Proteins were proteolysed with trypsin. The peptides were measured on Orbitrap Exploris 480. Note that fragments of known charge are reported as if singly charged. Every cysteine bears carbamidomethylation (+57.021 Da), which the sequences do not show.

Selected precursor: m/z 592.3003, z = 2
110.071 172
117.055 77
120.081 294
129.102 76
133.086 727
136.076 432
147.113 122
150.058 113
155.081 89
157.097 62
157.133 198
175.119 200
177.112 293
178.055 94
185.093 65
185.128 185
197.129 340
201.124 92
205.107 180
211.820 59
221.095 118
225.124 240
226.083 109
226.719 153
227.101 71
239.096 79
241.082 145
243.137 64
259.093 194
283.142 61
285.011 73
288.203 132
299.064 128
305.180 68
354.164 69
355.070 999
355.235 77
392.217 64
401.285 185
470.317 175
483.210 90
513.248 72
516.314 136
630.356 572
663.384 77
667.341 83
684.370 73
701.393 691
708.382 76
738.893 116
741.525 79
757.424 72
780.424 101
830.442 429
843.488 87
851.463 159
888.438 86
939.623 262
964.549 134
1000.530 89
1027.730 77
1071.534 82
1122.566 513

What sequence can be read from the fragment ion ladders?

Converting the precursor at m/z 592.3003 (2+) to neutral mass gives 1182.586 Da.

For the y series, read from the C-terminus and start from water plus a proton (19.018):
y1 175.119: +156.101 = R
y2 288.203: +113.084 = L/I
y3 401.285: +113.082 = L/I
y4 516.314: +115.029 = D
y5 630.356: +114.042 = N
y6 701.393: +71.037 = A
y7 830.442: +129.049 = E
Last y ion to whole peptide (MH+): 353.15 = an unread stretch

b series (read from the N-terminus; start 1.007, a proton):
b(n) 225.124: +224.117 = an unread stretch
b(n) 354.164: +129.040 = E
b(n) 483.210: +129.046 = E

Together the steps give [gap 224.117]EEANDLLR, with each open stretch written as its mass. I and L are not distinguished.

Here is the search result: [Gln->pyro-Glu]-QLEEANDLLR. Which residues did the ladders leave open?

The gap of 224.117 is [Gln->pyro-Glu]-QL, calculated 224.116.
The peptide's calculated mass is 1182.588 Da.

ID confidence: confident, 99%
Identified fragments:
701.393,y6
630.356,y5
830.442,y7
197.129,a2
225.124,b2
175.119,y1
401.285,y3
516.314,y4
288.203,y2
483.210,b4
684.370,y6-NH3
354.164,b3